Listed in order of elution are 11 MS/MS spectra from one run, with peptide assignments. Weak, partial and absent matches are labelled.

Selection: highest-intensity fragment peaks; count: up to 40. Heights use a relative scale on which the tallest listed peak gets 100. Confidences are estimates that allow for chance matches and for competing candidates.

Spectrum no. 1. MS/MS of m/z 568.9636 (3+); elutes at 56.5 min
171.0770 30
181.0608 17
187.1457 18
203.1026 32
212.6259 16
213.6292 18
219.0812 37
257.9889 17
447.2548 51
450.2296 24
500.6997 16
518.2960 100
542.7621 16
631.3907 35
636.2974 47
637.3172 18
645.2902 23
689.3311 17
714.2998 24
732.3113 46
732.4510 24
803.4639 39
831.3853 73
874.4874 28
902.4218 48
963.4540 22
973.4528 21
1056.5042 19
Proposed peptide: KGSEQDSVAATLATAQK (good)
Theoretical neutral mass: 1703.8690 Da
From protein: Coiled-coil and C2 domain-containing protein 1B (Cc2d1b, Q8BRN9)
Peaks accounted for: 447.2548 is y4 | 518.2960 is y5 | 645.2902 is b6 | 714.2998 is b7-H2O | 732.3113 is b7 | 803.4639 is y8 | 831.3853 is b8 | 874.4874 is y9 | 902.4218 is b9 | 973.4528 is b10 | 1056.5042 is b11-H2O

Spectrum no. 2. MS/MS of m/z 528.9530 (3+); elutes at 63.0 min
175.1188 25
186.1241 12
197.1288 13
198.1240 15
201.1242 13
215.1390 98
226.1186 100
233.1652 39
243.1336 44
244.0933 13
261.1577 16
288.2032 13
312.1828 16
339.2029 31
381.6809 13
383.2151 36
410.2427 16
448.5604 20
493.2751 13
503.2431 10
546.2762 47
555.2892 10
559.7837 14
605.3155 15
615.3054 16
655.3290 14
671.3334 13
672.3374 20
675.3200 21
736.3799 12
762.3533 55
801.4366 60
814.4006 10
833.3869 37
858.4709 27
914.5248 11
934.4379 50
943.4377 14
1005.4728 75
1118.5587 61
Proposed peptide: IDQEGKIPVDTLEK (good)
Theoretical neutral mass: 1583.8407 Da
From protein: Complex I assembly factor ACAD9, mitochondrial (Acad9, Q8JZN5)
Peaks accounted for: 201.1242 is a2 | 605.3155 is y5 | 671.3334 is b6 | 736.3799 is y13²⁺ | 801.4366 is y7 | 914.5248 is y8
Looks chimeric with: LEPQIATASEYAHR (3+, m/z 529.27): 175.1188 is y1 | 243.1336 is b2 | 383.2151 is y3 | 546.2762 is y4 | 675.3200 is y5 | 762.3533 is y6 | 833.3869 is y7 | 934.4379 is y8 | 1005.4728 is y9 | 1118.5587 is y10

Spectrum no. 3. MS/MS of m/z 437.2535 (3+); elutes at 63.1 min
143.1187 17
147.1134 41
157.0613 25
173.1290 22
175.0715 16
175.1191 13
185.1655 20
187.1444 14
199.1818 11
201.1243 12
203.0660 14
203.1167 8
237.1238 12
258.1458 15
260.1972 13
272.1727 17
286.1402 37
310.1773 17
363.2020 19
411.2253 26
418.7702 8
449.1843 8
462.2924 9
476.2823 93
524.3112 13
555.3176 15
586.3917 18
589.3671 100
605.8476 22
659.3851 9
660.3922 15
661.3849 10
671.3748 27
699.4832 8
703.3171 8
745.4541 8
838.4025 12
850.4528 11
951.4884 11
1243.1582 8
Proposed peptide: VTGESHIGGVLLK (firm)
Theoretical neutral mass: 1308.7402 Da
From protein: Fermitin family homolog 3 (Fermt3, Q8K1B8)
Peaks accounted for: 147.1134 is y1 | 173.1290 is a2 | 187.1444 is y3²⁺ | 201.1243 is b2 | 258.1458 is b3 | 260.1972 is y2 | 418.7702 is y8²⁺ | 462.2924 is y9²⁺ | 555.3176 is y11²⁺ | 586.3917 is y6 | 605.8476 is y12²⁺ | 699.4832 is y7 | 838.4025 is b9
Looks chimeric with: DGLILTSR (2+, m/z 437.75): 175.1191 is y1 | 286.1402 is b3 | 363.2020 is y3 | 476.2823 is y4 | 589.3671 is y5

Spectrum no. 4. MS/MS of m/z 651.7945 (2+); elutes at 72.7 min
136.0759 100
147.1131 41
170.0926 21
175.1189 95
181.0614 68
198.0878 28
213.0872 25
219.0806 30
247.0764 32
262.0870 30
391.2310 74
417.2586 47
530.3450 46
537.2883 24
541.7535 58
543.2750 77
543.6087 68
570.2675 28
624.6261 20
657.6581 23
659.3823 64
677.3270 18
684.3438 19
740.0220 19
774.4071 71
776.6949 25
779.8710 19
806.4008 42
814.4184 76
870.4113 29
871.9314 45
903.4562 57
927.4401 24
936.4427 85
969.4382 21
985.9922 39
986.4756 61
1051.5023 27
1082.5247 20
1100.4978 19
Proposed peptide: YGPDWKDMYK (firm)
Theoretical neutral mass: 1301.5751 Da
From protein: Beta-hexosaminidase subunit alpha (Hexa, P29416)
Peaks accounted for: 136.0759 is imm. Y | 147.1131 is y1 | 541.7535 is y8²⁺ | 570.2675 is y9²⁺ | 684.3438 is y5 | 870.4113 is y6

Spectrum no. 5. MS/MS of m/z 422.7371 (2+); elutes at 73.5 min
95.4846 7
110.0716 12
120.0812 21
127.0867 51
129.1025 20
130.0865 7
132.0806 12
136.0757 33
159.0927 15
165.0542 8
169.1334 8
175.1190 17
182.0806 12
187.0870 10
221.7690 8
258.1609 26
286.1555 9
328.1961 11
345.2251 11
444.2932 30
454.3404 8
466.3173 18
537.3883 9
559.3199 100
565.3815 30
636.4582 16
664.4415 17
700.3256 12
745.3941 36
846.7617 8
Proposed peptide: VWDVIGR (firm)
Theoretical neutral mass: 843.4603 Da
From protein: Copper chaperone for superoxide dismutase (Ccs, Q9WU84)
Peaks accounted for: 159.0927 is imm. W | 175.1190 is y1 | 258.1609 is a2 | 286.1555 is b2 | 328.1961 is y3-NH3 | 345.2251 is y3 | 444.2932 is y4 | 559.3199 is y5 | 745.3941 is y6

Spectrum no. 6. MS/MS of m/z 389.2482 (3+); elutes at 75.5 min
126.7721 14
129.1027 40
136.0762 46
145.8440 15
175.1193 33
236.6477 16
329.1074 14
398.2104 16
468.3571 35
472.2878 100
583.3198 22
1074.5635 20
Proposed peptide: KILLPEPSIR (good)
Theoretical neutral mass: 1164.7230 Da
From protein: Beta-adrenergic receptor kinase 1 (Grk2, Q99MK8)
Peaks accounted for: 175.1193 is y1 | 236.6477 is y4²⁺ | 468.3571 is b4 | 472.2878 is y4 | 583.3198 is y5-H2O

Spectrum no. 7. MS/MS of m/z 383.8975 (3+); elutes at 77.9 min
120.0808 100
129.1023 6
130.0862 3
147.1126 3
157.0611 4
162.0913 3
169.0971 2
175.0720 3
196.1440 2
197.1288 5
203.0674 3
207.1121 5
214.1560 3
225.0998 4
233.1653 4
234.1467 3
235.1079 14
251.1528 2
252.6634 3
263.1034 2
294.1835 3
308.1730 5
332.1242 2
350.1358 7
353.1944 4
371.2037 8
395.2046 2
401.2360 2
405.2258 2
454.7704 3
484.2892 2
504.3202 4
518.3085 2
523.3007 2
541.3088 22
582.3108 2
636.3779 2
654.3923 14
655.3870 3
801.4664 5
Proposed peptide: QLPAVHPLFK (good)
Theoretical neutral mass: 1148.6706 Da
From protein: Polyunsaturated fatty acid 5-lipoxygenase (Alox5, P48999)
Peaks accounted for: 120.0808 is imm. F | 129.1023 is y1-H2O | 130.0862 is y1-NH3 | 147.1126 is y1 | 169.0971 is internal PA | 214.1560 is a2 | 252.6634 is y4²⁺ | 294.1835 is y2 | 308.1730 is internal AVH | 405.2258 is internal PAVH | 454.7704 is y8²⁺ | 504.3202 is y4
Looks chimeric with: FSDFLGLHSK (3+, m/z 384.20): 234.1467 is y2 | 235.1079 is b2 | 350.1358 is b3 | 371.2037 is y3 | 484.2892 is y4 | 541.3088 is y5 | 654.3923 is y6 | 801.4664 is y7

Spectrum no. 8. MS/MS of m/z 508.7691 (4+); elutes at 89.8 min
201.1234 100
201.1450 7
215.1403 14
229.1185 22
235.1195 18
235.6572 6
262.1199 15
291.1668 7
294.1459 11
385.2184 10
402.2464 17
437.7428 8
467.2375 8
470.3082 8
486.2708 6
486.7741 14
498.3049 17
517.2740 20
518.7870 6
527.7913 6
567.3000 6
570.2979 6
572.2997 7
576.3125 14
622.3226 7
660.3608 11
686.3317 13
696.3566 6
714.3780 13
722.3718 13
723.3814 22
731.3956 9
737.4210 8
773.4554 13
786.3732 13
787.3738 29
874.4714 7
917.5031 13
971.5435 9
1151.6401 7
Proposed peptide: VRELTDAEFPHSFLVSGK (good)
Theoretical neutral mass: 2031.0425 Da
From protein: FYVE, RhoGEF and PH domain-containing protein 2 (Fgd2, Q8BY35)
Peaks accounted for: 291.1668 is y3 | 385.2184 is b3 | 437.7428 is y8²⁺ | 470.3082 is a4 | 486.2708 is y9²⁺ | 498.3049 is b4 | 714.3780 is b6 | 737.4210 is y7 | 874.4714 is y8 | 971.5435 is y9

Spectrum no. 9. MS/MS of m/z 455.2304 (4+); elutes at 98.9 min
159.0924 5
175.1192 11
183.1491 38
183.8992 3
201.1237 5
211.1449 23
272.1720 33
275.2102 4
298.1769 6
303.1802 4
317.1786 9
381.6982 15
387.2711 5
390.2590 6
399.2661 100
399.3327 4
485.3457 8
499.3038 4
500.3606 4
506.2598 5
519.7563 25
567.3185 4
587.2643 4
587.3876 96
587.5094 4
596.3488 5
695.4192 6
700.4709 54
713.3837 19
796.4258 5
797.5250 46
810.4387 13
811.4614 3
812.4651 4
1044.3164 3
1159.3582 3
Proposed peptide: RIEPHEFEVFFDPR (good)
Theoretical neutral mass: 1816.8897 Da
From protein: C->U-editing enzyme APOBEC-1 (Apobec1, P51908)
Peaks accounted for: 175.1192 is y1 | 272.1720 is y2 | 317.1786 is b5²⁺ | 381.6982 is b6²⁺ | 519.7563 is b8²⁺

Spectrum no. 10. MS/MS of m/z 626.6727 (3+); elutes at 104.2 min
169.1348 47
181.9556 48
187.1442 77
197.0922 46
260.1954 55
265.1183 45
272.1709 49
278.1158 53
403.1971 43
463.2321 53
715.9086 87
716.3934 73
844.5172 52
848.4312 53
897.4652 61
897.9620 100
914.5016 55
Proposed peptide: YNAVTGEWLKDEVLIK (good)
Theoretical neutral mass: 1876.9935 Da
From protein: Eukaryotic elongation factor 2 kinase (Eef2k, O08796)
Peaks accounted for: 187.1442 is y3²⁺ | 260.1954 is y2 | 278.1158 is b2 | 715.9086 is y12²⁺ | 844.5172 is y7

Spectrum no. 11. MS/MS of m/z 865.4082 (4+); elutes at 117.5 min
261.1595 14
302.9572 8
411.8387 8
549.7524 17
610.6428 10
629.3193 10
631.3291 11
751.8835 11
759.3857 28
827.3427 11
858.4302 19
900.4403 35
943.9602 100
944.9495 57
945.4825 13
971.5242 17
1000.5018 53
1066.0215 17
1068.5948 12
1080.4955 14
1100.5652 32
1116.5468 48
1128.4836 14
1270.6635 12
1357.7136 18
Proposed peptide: TEPVAEEGEDAVTMLSAPEALTEEEQEELRR (tentative)
Peaks accounted for: 751.8835 is y12²⁺ | 900.4403 is y15²⁺ | 943.9602 is y16²⁺ | 1000.5018 is y17²⁺ | 1066.0215 is y18²⁺ | 1116.5468 is y19²⁺

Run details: Organism of origin: Mus musculus. Proteins were subjected to digestion with trypsin. MS instrument: Orbitrap Exploris 480 | fragmentation: HCD.